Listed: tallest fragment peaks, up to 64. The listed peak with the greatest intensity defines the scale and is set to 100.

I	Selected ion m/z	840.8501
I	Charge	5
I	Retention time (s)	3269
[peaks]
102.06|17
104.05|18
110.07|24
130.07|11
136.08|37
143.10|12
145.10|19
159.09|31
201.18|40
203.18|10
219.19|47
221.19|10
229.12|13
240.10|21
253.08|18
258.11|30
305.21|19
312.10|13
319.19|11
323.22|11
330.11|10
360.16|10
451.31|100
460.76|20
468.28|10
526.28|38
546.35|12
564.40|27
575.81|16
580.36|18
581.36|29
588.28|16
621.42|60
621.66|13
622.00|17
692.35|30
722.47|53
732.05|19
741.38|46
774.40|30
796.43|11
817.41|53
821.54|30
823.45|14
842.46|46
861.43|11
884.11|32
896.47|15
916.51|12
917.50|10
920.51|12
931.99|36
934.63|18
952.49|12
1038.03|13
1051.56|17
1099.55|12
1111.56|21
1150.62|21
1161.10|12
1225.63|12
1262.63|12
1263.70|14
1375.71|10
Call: [+304.2054]-GPIPTEHFSAIHAEAPDFVEMSVEQEILVTGIK[+304.2054] (prob. 90%)
Theoretical neutral mass: 4199.2074 Da | Precursor error: +1.6 ppm | Backbone bonds with an ion: 13 of 32 | Observed mass: 4199.214 Da
Ions assigned:
102.06  E immonium
104.05  M immonium
110.07  H immonium
229.12  internal VE
240.10  internal EQ-H2O
258.11  internal EQ
360.16  internal PDF
451.31  y1+
564.40  y2+
580.36  y8-NH3++
621.42  y3+
621.66  b15+++
622.00  b15+++ isotope
692.35  b17+++
722.47  y4+
741.38  b18+++
774.40  b19+++
796.43  b12++
817.41  b20+++
821.54  y5+
896.47  b14++
931.99  b15++
934.63  y6+
1038.03  b17++
1111.56  b18++
1161.10  b19++
1225.63  b20++

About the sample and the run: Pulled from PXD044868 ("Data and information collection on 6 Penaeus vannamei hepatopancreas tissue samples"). The origin of the sample is Penaeus vannamei. Conditions of this sample: material: hepatopancreas; treatment: white spot syndrome virus infection; time: 12 h post infection. Proteins were digested with trypsin. Tandem mass spectra were obtained on Q Exactive HF.